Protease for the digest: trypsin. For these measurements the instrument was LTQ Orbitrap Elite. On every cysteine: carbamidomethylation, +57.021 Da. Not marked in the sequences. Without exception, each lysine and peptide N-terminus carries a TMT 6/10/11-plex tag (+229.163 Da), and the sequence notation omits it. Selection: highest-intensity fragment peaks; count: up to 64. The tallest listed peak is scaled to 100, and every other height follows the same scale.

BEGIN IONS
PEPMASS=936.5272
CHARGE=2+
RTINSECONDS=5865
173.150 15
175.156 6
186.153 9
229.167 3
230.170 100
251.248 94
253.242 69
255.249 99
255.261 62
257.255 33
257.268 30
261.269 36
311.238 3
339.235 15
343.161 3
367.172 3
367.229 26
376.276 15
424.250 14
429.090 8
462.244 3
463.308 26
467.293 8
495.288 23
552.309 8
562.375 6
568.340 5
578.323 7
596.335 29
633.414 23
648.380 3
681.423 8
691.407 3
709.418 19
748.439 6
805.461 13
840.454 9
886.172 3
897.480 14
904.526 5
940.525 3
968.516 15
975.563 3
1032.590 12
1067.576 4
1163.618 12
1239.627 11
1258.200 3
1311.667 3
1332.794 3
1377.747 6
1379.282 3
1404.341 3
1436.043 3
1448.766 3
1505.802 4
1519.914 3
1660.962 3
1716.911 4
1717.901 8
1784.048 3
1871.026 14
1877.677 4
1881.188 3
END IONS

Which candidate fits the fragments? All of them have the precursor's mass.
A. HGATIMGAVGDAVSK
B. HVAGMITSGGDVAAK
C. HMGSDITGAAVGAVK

A: HGATIMGAVGDAVSK.

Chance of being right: 99%
Peak assignments: 230.170 cleaved tag, 339.235 a1, 343.161 int(AVGD), 367.229 b1, 376.276 y1, 424.250 b2, 463.308 y2, 467.293 a3, 495.288 b3, 562.375 y3, 568.340 a4, 578.323 b4-H2O, 596.335 b4, 633.414 y4, 681.423 a5, 691.407 b5-H2O, 709.418 b5, 748.439 y5, 805.461 y6, 840.454 b6, 897.480 b7, 904.526 y7, 940.525 a8, 968.516 b8, 975.563 y8, 1032.590 y9, 1067.576 b9, 1163.618 y10, 1239.627 b11, 1377.747 y12, 1505.802 y14